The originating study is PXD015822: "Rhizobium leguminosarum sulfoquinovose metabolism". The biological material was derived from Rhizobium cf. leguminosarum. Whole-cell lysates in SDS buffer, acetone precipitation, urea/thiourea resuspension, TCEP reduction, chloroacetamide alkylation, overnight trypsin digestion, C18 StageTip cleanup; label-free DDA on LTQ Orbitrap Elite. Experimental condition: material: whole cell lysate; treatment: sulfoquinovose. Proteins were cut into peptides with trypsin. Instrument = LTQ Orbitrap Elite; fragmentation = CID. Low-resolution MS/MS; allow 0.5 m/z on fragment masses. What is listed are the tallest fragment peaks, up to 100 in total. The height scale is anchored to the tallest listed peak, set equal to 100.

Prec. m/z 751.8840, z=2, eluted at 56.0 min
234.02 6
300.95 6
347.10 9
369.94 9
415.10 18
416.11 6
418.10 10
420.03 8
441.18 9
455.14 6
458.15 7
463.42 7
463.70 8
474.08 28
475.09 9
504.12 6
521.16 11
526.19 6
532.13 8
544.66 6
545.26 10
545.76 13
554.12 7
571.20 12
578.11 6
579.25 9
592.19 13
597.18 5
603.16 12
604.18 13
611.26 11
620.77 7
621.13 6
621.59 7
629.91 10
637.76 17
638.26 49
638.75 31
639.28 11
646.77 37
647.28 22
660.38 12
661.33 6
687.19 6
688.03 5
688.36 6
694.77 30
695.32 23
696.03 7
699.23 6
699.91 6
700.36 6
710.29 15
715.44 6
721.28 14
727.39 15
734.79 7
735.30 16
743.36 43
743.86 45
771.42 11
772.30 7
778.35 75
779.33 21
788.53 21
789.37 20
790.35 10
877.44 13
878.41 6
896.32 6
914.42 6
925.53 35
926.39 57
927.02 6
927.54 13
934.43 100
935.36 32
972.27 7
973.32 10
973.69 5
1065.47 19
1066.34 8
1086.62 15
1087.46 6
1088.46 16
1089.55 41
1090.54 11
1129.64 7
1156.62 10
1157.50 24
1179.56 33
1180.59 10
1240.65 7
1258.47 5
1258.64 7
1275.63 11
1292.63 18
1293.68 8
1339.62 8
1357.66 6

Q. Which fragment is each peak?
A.
347.10,y3+
415.10,b3+
416.11,b3+ isotope
418.10,y4+
463.42,y8++
578.11,b4+
638.26,y10++
660.38,y6+
661.33,y6+ isotope
687.19,a5+
694.77,y11++
715.44,b5+
743.86,parent-NH3++
771.42,y7-NH3+
788.53,y7+
925.53,y8+
972.27,b7+
1088.46,y9+
1156.62,b9+
1240.65,b10-NH3+
1339.62,b11-NH3+

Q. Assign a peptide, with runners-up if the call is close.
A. DLWYHQEIATVK
Confidence: secure

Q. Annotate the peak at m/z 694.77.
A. Identity of m/z 694.77: y11++ - the last 11 residues (LWYHQEIATVK), charge 2+.

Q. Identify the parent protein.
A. Acetyl-coenzyme A synthetase (acsA, A0A179BYH1, Rhizobium leguminosarum), residues 241 to 252 (not unique: other genes encoding it, 2).